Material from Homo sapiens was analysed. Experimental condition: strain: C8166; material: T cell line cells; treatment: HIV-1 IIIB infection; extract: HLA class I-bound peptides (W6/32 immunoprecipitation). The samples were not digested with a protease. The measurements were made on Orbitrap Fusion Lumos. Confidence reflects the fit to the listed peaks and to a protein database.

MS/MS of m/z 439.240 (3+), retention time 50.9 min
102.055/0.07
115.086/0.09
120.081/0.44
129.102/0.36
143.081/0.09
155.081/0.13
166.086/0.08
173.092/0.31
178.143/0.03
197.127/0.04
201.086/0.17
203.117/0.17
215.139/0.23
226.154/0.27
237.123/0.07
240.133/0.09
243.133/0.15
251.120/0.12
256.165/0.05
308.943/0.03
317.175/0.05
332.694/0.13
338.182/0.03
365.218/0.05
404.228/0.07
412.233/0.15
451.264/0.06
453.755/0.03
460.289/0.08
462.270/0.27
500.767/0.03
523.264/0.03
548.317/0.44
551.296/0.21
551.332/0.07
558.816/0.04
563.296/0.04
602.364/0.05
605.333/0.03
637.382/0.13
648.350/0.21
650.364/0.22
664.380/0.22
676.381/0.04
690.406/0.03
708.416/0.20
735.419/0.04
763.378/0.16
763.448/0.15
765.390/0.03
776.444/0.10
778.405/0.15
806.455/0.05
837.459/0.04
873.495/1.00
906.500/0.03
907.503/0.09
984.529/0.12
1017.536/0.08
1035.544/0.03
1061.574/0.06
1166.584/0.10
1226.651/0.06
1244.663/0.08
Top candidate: AELEPKWPKAF (secure)
Theoretical neutral mass: 1314.6972 Da
Explained intensity: 43%
Bonds covered: 9 of 10
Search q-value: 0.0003
Protein: Alpha-1,3-mannosyl-glycoprotein 2-beta-N-acetylglucosaminyltransferase (MGAT1, P26572)
Location: 277-287
Taxon: Homo sapiens
Observed mass: 1314.698 Da
Stretches of unproven order: L3-E4
Matched peaks:
m/z 873.495: y(7)+
m/z 120.081: Imm-F
m/z 173.092: a(2)+
m/z 462.270: y(4)+
m/z 648.350: y(5)+
m/z 708.416: int. PKWPKA
m/z 201.086: b(2)+
m/z 412.233: int. PKW
m/z 637.382: int. PKWPK
m/z 984.529: y(8)-H2O+
m/z 776.444: y(6)+
m/z 1244.663: y(10)+
m/z 166.086: y(1)+
m/z 102.055: Imm-E
m/z 237.123: y(2)+
m/z 1226.651: y(10)-H2O+
m/z 1061.574: b(9)-H2O+
m/z 365.218: y(3)+
Probably co-isolated: FMEKETPLRY/3 at m/z 438.56, with y(2)+ 338.182, y(3)+ 451.264, y(4)+ 548.317, y(6)+ 778.405, y(7)+ 906.500, y(8)+ 1035.544, y(9)+ 1166.584